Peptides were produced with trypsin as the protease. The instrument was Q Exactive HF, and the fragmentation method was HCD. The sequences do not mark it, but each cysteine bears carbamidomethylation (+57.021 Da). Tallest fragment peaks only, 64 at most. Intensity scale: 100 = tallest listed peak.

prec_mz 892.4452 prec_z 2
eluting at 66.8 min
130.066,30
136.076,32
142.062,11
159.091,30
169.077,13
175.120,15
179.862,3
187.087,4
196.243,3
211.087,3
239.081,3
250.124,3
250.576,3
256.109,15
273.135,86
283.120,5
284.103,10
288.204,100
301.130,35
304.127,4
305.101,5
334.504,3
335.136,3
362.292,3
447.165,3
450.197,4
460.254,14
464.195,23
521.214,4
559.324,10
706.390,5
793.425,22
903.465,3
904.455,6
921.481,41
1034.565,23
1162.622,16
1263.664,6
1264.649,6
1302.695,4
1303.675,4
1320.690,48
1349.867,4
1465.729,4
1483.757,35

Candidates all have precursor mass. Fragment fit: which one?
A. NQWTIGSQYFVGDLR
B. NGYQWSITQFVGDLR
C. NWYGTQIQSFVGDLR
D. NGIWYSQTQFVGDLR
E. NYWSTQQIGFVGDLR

Choose C, NWYGTQIQSFVGDLR. Matched fragment ions of the b and y series: 5 for A, 6 for B, 15 for C, 5 for D and 7 for E.

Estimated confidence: near certain
Fragment matches:
immonium Y	136.08
immonium W	159.09
y1	175.12
a2	273.14
b2-H2O	283.12
b2-NH3	284.10
y2	288.20
b2	301.13
b3-NH3	447.17
int(YGTQ)	450.20
y4	460.25
b3	464.20
b4	521.21
y5	559.32
y6	706.39
y7	793.43
y8-H2O	903.47
y8-NH3	904.46
y8	921.48
y9	1034.57
y10	1162.62
y11	1263.66
y12-H2O	1302.70
y12-NH3	1303.68
y12	1320.69
y13-H2O	1465.73
y13	1483.76